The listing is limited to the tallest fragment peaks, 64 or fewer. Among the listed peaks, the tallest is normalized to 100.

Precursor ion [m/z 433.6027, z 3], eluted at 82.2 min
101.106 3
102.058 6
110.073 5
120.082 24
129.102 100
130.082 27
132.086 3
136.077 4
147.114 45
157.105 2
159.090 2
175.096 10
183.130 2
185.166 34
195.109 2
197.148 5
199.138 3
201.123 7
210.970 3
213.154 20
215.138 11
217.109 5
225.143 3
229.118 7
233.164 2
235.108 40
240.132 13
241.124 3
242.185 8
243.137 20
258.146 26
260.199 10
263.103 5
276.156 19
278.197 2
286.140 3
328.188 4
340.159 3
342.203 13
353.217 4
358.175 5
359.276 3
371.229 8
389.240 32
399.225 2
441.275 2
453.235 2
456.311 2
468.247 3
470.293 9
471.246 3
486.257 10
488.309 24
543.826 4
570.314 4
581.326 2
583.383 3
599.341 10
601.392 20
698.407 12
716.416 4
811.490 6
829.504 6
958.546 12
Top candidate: VLKELDLVLEK - very high, 99%
Elemental formula: C60H107N13O18
Matched intensity: 56%
Cleavages seen: 9 of 10
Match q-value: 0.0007
Observed mass: 1297.786 Da
Order not shown by the fragments: V1-L2
Assigned peaks: 129.102 [y1-H2O] | 147.114 [y1] | 185.166 [a2] | 258.146 [y2-H2O] | 276.156 [y2] | 328.188 [DLV internal] | 342.203 [LDL internal] | 371.229 [y3-H2O] | 389.240 [y3] | 470.293 [b4] | 471.246 [ELDL internal] | 486.257 [KELD internal] | 488.309 [y4] | 543.826 [y9 2+] | 583.383 [b5] | 601.392 [y5] | 698.407 [b6] | 716.416 [y6] | 811.490 [b7] | 829.504 [y7] | 958.546 [y8]

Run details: Taxon: Solanum tuberosum. The study compares tuber proteomes of potato cultivars and diploid Solanum hybrid clones that are highly resistant or susceptible to the soft-rot bacterium Dickeya solani. Tubers were wounded and inoculated with bacteria, mock-inoculated with water, or left intact, and sampled 8 hours later for label-free proteomics. Experimental condition: material: tuber tissue. Cleaved with trypsin. The instrument in this experiment was Q Exactive.